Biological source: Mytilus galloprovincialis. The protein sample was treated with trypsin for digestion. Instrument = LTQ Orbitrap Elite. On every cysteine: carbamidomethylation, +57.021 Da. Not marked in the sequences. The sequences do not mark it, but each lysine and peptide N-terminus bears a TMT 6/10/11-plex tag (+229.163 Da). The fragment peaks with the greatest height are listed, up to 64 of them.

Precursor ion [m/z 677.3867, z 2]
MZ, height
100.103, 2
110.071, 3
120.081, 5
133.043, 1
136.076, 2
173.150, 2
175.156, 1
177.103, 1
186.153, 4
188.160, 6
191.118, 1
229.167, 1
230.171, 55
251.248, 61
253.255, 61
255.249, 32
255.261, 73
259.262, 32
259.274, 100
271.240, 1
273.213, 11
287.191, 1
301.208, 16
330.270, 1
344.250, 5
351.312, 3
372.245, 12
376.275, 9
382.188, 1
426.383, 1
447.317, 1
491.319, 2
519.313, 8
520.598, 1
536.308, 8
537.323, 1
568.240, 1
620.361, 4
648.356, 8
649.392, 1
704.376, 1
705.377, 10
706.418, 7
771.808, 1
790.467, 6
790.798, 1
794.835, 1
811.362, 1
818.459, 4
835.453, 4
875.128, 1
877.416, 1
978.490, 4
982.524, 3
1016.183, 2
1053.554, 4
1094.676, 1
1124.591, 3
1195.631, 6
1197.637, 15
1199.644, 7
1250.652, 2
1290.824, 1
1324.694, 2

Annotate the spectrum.
  376.275 y1 +K
  536.308 y2 +C
  649.392 y3 +L
  706.418 y4 +G
  835.453 y5 +E
  982.524 y6 +F
  1053.554 y7 +A
  301.208 b1 +A
  372.245 b2 +A
  519.313 b3 +F
  648.356 b4 +E
  705.377 b5 +G
  818.459 b6 +L
  978.490 b7 +C
  273.213 a1
  344.250 a2
  491.319 a3
  620.361 a4
  790.467 a6
  120.081 imm F
  133.043 imm C(cam)
  230.171 whole tag

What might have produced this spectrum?
AAFEGLCK (confidence 99%)

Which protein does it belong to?
Heat shock protein 90 (hsp90-2, C0Z203), residues 558 to 565 (not unique: other genes encoding it, 1).

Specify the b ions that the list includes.
b1, b2, b3, b4, b5, b6 and b7.